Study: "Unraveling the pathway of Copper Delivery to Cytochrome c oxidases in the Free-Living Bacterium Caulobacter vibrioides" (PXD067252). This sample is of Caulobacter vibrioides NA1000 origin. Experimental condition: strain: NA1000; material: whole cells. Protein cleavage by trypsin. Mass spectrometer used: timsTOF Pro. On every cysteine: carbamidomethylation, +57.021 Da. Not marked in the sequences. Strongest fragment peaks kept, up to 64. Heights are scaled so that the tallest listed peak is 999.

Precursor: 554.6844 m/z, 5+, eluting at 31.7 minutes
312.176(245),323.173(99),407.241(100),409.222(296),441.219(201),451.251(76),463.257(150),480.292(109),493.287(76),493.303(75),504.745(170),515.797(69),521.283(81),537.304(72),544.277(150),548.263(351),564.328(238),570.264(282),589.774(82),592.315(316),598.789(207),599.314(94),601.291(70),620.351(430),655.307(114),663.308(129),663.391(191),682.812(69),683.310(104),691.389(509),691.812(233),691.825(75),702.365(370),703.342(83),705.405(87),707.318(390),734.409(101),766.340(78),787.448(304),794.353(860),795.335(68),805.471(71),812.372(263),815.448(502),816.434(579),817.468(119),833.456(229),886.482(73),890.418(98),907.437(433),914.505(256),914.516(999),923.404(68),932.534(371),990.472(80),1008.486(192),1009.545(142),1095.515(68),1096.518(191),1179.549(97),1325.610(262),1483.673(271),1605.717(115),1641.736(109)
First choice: QIAGGVHGLVPVGTTGETSTLSHEEHR - 99%
Mods: none; Chemical formula: C117H189N37O41; Calculated mass: 2768.3842 Da; Error: +0.5 ppm; Matched intensity: 66%; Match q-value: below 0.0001; Organism: Caulobacter vibrioides; Order taken from the database: Q1-L9, P11-V12, G13-T14, H26-R27
Fragment ions:
y2	312.176
b7-H2O²⁺	323.173
internal VHGL	407.241
b5-H2O	409.222
y3	441.219
y8²⁺	504.745
y9²⁺	548.263
y4	570.264
y10-H2O²⁺	589.774
y10²⁺	598.789
y11²⁺	663.308
y12-H2O²⁺	682.812
y12-NH3²⁺	683.310
y12²⁺	691.812
b8-H2O	702.365
b8-NH3	703.342
y5	707.318
y6	794.353
a9	805.471
y15-H2O²⁺	812.372
b9-H2O	815.448
b9-NH3	816.434
b9	833.456
y7-NH3	890.418
y7	907.437
b10-H2O	914.516
b10	932.534
y8-H2O	990.472
y8	1008.486
y9	1095.515
y10-NH3	1179.549
y11	1325.610
y13	1483.673
y15	1641.736